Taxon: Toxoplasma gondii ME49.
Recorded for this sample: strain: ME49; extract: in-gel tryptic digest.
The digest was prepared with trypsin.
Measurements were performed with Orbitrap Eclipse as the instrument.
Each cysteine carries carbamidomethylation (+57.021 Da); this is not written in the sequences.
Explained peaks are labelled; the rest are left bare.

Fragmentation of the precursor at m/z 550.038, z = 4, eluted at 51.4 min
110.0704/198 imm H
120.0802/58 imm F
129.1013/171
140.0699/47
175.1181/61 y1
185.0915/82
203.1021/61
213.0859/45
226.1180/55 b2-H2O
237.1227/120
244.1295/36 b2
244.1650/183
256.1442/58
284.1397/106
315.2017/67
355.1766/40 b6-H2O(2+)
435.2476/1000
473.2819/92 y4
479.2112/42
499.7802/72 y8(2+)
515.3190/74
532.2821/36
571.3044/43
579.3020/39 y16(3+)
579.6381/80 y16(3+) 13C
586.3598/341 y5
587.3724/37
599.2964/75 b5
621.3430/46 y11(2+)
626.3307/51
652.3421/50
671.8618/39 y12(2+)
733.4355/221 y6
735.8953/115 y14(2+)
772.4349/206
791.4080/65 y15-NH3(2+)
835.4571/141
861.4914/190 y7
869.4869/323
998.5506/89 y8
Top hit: DKFAHQGATTAAHQFIQGLR
Conf.: very strong, 99%
Modifications: none
Calculated mass: 2196.1188 Da
Intensity explained: 39%
Cleavages seen: 12 of 19
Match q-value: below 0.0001
From protein: Uncharacterized protein (TGME49_266435, S8G7E2)
Position in protein: 2153-2172
Organism: Toxoplasma gondii
Observed mass: 2196.123 Da
Apparently also in the isolation window: ETPWATVAPK (2+), giving 244.1650: y2 | 315.2017: y3 | 515.3190: y5 | 772.4349: y7 | 869.4869: y8